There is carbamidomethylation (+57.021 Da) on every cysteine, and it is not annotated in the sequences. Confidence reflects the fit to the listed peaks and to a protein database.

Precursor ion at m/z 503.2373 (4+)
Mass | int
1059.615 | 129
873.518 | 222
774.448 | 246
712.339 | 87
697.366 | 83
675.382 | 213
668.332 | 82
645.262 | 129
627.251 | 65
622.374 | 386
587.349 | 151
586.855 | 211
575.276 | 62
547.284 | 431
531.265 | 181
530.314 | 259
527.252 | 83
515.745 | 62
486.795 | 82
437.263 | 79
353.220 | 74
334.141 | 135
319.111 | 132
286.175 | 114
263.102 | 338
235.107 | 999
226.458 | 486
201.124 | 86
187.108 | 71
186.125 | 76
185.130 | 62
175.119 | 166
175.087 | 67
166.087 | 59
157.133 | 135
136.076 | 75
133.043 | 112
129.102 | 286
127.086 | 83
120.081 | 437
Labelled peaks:
y1 +R	175.119
y4 +PCV	531.265
y5 +H	668.332
y9 2+	527.252
b6	645.262
b6-H2O	627.251
F immonium	120.081
C(cam) immonium	133.043
Hits:
1. HDFTSGVNVENAAHPCVR [high, 90%]
Modifications: only the fixed ones; Formula: C84H128N28O28S; Theoretical neutral mass: 2008.9174 Da; Mass error: +1.4 ppm; Source protein: Pikachurin (EGFLAM, Q63HQ2); Position in protein: 773-790
Likely interfering peptide: DFAISVVVKPSSTR (3+), giving b2 263.102, b3 334.141, y5 547.284, y6 675.382, y7 774.448, y8 873.518, y10 1059.615

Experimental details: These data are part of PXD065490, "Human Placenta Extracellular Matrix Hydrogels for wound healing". Sample: Homo sapiens. The sample: material: decellularized placental extracellular matrix. Enzyme: trypsin. Analysis was carried out on Orbitrap Exploris 480.